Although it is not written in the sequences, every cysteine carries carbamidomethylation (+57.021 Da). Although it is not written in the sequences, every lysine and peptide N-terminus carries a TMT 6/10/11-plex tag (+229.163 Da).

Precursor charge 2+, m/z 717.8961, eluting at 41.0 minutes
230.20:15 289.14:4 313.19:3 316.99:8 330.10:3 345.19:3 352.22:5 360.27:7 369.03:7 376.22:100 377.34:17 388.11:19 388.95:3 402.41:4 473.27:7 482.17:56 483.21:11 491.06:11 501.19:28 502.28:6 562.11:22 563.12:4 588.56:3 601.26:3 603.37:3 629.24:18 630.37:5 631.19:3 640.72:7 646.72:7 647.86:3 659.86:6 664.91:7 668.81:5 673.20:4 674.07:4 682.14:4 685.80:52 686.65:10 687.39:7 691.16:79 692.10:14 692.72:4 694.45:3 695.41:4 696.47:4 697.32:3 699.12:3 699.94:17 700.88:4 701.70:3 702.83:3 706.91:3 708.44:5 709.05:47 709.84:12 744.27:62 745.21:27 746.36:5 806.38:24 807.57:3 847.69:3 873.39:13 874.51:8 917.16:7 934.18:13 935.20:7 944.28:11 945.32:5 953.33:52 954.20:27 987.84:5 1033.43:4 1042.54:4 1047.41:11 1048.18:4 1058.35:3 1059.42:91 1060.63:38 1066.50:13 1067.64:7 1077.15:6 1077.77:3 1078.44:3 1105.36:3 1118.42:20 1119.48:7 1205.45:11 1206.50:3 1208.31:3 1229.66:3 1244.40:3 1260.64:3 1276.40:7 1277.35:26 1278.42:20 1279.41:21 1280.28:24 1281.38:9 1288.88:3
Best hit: SALQDEADK (prob. 99%)
Calculated monoisotopic mass: 1433.7768 Da
Precursor mass error: +0.6 ppm
Intensity explained: 51%
Bond coverage: 8 of 8
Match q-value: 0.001
Precursor neutral mass: 1433.778 Da
Peak assignments: 289.14 = a1; 316.99 = b1; 376.22 = y1; 377.34 = y1 M+1; 388.11 = b2; 388.95 = b2 M+1; 491.06 = y2; 501.19 = b3; 502.28 = b3 M+1; 562.11 = y3; 563.12 = y3 M+1; 601.26 = a4; 629.24 = b4; 630.37 = b4 M+1; 673.20 = y4-H2O; 691.16 = y4; 692.10 = y4 M+1; 709.05 = precursor-H2O(2+); 744.27 = b5; 745.21 = b5 M+1; 806.38 = y5; 807.57 = y5 M+1; 873.39 = b6; 874.51 = b6 M+1; 944.28 = b7; 945.32 = b7 M+1; 1047.41 = y7; 1059.42 = b8; 1118.42 = y8; 1119.48 = y8 M+1

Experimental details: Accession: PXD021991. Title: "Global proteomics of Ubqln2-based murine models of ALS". Species in the dataset: Homo sapiens and Mus musculus. The sample: material: hippocampus; tmt channels: Ubqln2 knockout and wild type littermates mixed; method: TMT10-plex SPS-MS3, Orbitrap Fusion; fraction: 8. The digesting enzyme was trypsin. MS2 fragmentation method: CID. Fragments were measured at unit resolution, so match them within 0.5 m/z.